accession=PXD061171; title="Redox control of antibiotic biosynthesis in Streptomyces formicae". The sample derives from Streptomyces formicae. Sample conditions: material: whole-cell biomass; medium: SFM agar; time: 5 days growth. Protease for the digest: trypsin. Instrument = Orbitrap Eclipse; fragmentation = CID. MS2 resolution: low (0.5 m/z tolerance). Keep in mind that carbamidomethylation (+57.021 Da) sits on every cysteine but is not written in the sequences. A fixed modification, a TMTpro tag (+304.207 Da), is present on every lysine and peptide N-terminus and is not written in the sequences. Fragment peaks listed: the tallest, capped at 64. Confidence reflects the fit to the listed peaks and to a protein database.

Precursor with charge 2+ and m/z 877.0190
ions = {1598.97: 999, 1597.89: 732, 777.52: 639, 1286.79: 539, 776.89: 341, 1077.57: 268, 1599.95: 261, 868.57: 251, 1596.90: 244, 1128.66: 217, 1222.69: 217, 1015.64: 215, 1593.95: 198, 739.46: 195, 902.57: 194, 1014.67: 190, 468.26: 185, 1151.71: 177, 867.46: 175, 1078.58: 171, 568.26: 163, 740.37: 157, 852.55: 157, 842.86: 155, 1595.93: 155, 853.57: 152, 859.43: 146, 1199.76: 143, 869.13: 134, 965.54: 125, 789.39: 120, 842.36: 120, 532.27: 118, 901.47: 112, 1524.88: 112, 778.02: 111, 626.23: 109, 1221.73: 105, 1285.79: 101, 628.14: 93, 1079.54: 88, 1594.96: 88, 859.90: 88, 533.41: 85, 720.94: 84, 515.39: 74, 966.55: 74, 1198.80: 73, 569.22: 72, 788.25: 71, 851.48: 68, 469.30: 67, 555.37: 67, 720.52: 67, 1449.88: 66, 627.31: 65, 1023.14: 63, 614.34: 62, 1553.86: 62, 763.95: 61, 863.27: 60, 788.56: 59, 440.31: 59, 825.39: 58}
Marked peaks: {"532.27": "y4", "788.56": "y7 +NAA", "901.47": "y8 +I", "1014.67": "y9 +L", "1198.80": "y11 +AI", "1285.79": "y12 +S", "468.26": "b1 +Y", "555.37": "b2 +S", "626.23": "b3 +A", "739.46": "b4 +I", "852.55": "b5 +L", "965.54": "b6 +I", "1221.73": "b9 +NAA", "515.39": "y4-NH3", "440.31": "a1", "469.30": "b1 isotope", "966.55": "b6 isotope"}
Match: YSAILINAAPLFR
Match confidence: firm
Runners-up: none close
Mods: only the fixed ones; Molecular formula: C77[13C]7H134N18[15N]2O20; Theoretical neutral mass: 1752.0259 Da; Mass error: -1.4 ppm; Backbone bonds with an ion: 7 of 12; Protein match: Transcriptional regulator, TetR family (KY5_4496c, A0A291QDF3); Taxon: Streptomyces formicae; Observed mass: 1752.023 Da